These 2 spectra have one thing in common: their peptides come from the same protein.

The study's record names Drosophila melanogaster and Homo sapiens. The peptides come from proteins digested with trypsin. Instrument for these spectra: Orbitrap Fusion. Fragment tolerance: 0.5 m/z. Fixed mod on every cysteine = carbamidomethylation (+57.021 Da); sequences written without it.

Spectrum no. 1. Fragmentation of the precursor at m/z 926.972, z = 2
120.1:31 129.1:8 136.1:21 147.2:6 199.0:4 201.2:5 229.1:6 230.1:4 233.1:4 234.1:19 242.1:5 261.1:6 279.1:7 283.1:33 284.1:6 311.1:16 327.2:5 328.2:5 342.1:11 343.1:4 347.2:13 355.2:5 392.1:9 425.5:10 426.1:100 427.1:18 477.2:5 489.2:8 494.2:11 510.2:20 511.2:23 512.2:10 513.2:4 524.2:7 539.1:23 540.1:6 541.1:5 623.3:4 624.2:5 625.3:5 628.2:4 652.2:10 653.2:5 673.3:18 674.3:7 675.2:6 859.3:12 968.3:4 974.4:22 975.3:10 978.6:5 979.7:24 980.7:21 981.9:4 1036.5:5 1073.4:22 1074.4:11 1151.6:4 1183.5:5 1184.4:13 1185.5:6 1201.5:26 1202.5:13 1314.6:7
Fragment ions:
147.2  y1
234.1  y2
347.2  y3
510.2  y4
673.3  y5
859.3  y7
974.4  y8
1073.4  y9
1201.5  y10
1314.6  y11
311.1  b2
426.1  b3
539.1  b4
652.2  b5
1183.5  y10-H2O
1184.4  y10-NH3
283.1  a2
511.2  a4
624.2  a5
136.1  imm. Y
427.1  b3 M+1
540.1  b4 M+1
653.2  b5 M+1
674.3  y5 M+1
975.3  y8 M+1
1074.4  y9 M+1
1185.5  y10-NH3 M+1
1202.5  y10 M+1
Potential peptides:
1. FYDLIQVDSVYYISK | 99%

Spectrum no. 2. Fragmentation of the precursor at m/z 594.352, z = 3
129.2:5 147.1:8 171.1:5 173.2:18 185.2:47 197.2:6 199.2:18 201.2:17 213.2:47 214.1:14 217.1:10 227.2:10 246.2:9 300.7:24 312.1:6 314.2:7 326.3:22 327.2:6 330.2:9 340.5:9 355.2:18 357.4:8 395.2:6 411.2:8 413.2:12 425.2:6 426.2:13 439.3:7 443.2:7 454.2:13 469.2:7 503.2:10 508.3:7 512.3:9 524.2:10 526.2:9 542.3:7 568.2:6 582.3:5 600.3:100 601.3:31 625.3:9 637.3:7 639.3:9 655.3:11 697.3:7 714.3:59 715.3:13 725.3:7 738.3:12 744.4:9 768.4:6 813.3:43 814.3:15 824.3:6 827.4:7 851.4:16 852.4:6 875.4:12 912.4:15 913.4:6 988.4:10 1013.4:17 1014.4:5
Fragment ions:
147.1  y1
246.2  y2
503.2  y5
600.3  y6
300.7  y6²⁺
714.3  y7
813.3  y8
912.4  y9
1013.4  y10
213.2  b2
326.3  b3
439.3  b4
526.2  b5
655.3  b6
129.2  y1-H2O
697.3  y7-NH3
508.3  b5-H2O
637.3  b6-H2O
851.4  b8-H2O
426.2  b8-H2O²⁺
185.2  a2
411.2  a4
601.3  y6 M+1
715.3  y7 M+1
814.3  y8 M+1
852.4  b8-H2O M+1
913.4  y9 M+1
1014.4  y10 M+1
Potential peptides:
1. VLIISELTVVNPGAEVK | 99%

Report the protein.
Replication protein A 70 kDa DNA-binding subunit (RPA1, Q24492, Drosophila melanogaster).

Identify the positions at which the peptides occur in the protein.
VLIISELTVVNPGAEVK (96-112), FYDLIQVDSVYYISK (227-241).

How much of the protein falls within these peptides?
32 of 603 residues; coverage 5%.